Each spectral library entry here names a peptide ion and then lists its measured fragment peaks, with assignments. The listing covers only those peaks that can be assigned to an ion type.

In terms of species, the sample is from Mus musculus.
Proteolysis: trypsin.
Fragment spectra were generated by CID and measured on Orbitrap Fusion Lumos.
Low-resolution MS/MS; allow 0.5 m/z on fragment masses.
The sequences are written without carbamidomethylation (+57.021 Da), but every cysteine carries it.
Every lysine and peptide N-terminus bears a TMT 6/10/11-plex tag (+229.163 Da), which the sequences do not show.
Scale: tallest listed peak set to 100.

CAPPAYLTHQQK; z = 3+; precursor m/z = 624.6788
376.28 [39][y1]  385.34 [46][y4++]  390.25 [19][b1]  435.76 [17][y5++]
445.26 [21][b6++]  461.14 [25][b2]  492.45 [16][y6++]  504.29 [92][y2]
505.23 [16][y2 isotope]  573.80 [21][y7++]  609.83 [80][y8++]  612.08 [99][b9-H2O++]
618.99 [100][prec-H2O+++]  632.36 [52][y3]  633.45 [20][y3 isotope]  648.85 [13][y9-H2O++]
675.92 [13][b10-H2O++]  684.92 [77][b10++]  706.88 [15][y10++]  726.34 [73][b5]
742.08 [38][y11++]  748.84 [24][b11++]  769.44 [44][y4]  870.36 [38][y5]
889.41 [52][b6]  890.56 [14][b6 isotope]  1002.41 [25][b7]  1085.50 [21][b8-H2O]
1103.45 [47][b8]  1104.52 [26][b8 isotope]
Conf.: near certain